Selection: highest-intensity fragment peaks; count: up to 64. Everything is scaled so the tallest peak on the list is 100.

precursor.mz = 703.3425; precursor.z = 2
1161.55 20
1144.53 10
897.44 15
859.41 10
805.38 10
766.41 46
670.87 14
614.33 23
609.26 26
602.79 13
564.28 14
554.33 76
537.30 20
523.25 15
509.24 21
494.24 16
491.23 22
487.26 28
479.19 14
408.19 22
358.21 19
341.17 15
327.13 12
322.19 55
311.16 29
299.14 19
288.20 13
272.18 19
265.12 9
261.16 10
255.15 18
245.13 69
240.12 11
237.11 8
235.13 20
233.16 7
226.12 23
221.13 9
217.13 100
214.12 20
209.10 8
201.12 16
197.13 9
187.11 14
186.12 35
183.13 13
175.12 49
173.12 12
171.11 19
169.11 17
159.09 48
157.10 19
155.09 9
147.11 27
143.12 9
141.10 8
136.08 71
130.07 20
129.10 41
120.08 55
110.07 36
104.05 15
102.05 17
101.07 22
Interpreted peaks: y1 +K at 147.11, y3 +NP at 358.21, y5 +PV at 554.33, y7 +PD at 766.41, y8 +M at 897.44, y10 +YT at 1161.55, b2 +PF at 245.13, b3 +Y at 408.19, b4 +T at 509.24, y5-NH3 at 537.30, b4-H2O at 491.23, b10-H2O at 1144.53, a2 at 217.13, int. PV at 197.13, int. YT at 265.12, int. PDPVN at 523.25, imm. M at 104.05, imm. F at 120.08, imm. Y at 136.08
Hits: {"PFYTMPDPVNPK": "98%"}
Theoretical neutral mass: 1404.6748 Da | Bond coverage: 7 of 11 | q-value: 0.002 | Precursor neutral mass: 1404.670 Da | Order not shown by the fragments: P1-F2, P6-D7, P8-V9, N10-P11

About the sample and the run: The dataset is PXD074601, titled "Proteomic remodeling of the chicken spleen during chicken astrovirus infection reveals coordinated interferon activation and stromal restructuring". Origin (species): Gallus gallus. Sample details: strain: specific-pathogen-free White Leghorn; material: spleen; time: 4 days post-infection. Digestion protease: trypsin. The data come from Q Exactive.